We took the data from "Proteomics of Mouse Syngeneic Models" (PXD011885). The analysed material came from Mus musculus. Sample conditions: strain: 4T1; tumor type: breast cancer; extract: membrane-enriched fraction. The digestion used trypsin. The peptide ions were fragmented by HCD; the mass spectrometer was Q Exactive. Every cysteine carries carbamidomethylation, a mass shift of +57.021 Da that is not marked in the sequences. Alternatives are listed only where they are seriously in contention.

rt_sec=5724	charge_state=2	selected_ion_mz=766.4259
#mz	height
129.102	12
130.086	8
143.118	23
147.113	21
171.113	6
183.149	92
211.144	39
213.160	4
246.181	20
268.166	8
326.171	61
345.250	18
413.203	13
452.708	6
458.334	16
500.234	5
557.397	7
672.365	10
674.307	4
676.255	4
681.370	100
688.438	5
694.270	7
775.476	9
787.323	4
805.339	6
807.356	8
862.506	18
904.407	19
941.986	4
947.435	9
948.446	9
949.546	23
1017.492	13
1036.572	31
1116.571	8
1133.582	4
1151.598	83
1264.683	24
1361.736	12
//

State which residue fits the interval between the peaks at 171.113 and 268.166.
The gap is 97.053, which matches proline (P), residue mass 97.053.

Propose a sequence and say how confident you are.
GIPLDSSSSMVIVVK - almost certain

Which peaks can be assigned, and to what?
129.102 → y1-H2O
130.086 → y1-NH3
143.118 → a2
147.113 → y1
171.113 → b2
183.149 → internal IP-CO
211.144 → internal IP
213.160 → internal VI
246.181 → y2
268.166 → b3
326.171 → internal PLD
345.250 → y3
413.203 → internal PLDS
458.334 → y4
500.234 → internal PLDSS
557.397 → y5
672.365 → y13-H2O(2+)
681.370 → y13(2+)
688.438 → y6
775.476 → y7
862.506 → y8
949.546 → y9
1036.572 → y10
1133.582 → y11-H2O
1151.598 → y11
1264.683 → y12
1361.736 → y13

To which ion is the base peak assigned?
That's y13(2+) at m/z 681.370, in other words the last 13 residues (PLDSSSSMVIVVK), charge 2+.